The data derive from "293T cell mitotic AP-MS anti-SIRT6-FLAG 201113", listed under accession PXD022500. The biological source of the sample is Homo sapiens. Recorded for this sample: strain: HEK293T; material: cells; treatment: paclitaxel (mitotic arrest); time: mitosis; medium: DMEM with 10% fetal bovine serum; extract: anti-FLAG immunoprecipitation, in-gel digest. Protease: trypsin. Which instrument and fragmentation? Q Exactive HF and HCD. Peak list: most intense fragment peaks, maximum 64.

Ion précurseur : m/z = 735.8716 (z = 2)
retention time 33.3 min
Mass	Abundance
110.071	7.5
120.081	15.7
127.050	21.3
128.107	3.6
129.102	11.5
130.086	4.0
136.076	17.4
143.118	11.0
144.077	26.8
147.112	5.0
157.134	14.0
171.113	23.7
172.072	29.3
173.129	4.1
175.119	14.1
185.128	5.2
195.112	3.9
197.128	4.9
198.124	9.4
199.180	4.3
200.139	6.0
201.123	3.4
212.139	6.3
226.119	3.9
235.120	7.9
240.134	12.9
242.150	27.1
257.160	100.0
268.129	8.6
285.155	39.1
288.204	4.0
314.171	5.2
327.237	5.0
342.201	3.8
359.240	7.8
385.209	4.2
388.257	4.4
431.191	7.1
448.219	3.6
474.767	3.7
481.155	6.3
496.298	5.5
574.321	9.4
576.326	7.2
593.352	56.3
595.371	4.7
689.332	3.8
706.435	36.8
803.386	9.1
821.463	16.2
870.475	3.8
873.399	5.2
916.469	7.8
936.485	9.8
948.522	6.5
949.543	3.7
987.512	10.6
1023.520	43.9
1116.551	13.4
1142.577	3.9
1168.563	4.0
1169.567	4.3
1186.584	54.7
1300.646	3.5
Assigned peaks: y1 +R 175.119 | y2 +L 288.204 | y3 +A 359.240 | y4 +H 496.298 | y5 +P 593.352 | y6 +I 706.435 | y7 +D 821.463 | y8 +D 936.485 | y9 +S 1023.520 | y10 +Y 1186.584 | b1 +(+57.02)-N 172.072 | b2 +L 285.155 | b3 +Y 448.219 | y5-NH3 576.326 | y10-H2O 1168.563 | y10-NH3 1169.567 | b2-NH3 268.129 | b3-NH3 431.191 | a1 144.077 | a2 257.160 | AL-CO internal 157.134 | AL internal 185.128 | PH internal 235.120 | YSDD internal 481.155 | immonium H 110.071 | immonium Y 136.076
Proposed peptides: {"(+57.02)-NLYSDDIPHALR": "high, 85%"}
Chemical formula: C64H99N19O21
Intensity explained: 65%
Cleavages seen: 11 of 11
Species: Homo sapiens
Observed mass: 1469.729 Da
Stretches of unproven order: none